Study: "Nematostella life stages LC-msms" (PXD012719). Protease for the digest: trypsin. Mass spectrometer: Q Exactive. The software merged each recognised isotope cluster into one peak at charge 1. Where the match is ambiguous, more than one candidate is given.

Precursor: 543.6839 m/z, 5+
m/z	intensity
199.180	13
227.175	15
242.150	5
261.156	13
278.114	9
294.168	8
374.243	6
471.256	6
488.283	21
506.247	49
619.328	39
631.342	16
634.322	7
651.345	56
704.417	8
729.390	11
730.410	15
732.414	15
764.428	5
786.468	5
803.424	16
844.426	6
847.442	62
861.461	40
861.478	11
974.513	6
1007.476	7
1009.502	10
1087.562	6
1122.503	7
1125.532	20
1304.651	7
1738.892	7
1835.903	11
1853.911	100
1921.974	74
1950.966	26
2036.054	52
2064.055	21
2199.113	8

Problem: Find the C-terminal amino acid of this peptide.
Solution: Lysine, written K.

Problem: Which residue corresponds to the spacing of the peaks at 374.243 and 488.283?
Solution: The distance between the peaks is 114.040, which fits the residue mass of asparagine (N), 114.043.

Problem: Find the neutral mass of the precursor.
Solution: In daltons, 2713.383, from (m/z − 1.00728) × 5.

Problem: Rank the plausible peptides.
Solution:
1) HRPDLIDYDSLRKEDPLYNLNK - confident, 99%

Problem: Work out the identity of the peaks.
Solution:
| m/z | ion |
|---|---|
| 199.180 | internal LI-28 |
| 227.175 | internal LI |
| 261.156 | y2 |
| 278.114 | internal YN |
| 294.168 | b2 |
| 374.243 | y3 |
| 471.256 | y4-17 |
| 488.283 | y4 |
| 506.247 | b4 |
| 619.328 | b5 |
| 634.322 | y5-17 |
| 651.345 | y5 |
| 704.417 | a6 |
| 732.414 | b6 |
| 764.428 | y6 |
| 844.426 | y14-17^2 |
| 847.442 | b7 |
| 861.478 | y7 |
| 1125.532 | b9 |
| 1738.892 | b14 |
| 1835.903 | b15-18 |
| 1853.911 | b15 |
| 1950.966 | b16 |
| 2036.054 | a17 |
| 2064.055 | b17 |

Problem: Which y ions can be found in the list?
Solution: y2, y3, y4, y5, y6 and y7.

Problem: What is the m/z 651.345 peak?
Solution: Peak at m/z 651.345, assigned y5: the last 5 residues (YNLNK), charge 1+.

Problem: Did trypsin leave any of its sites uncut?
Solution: missed=2; after R12 and K13.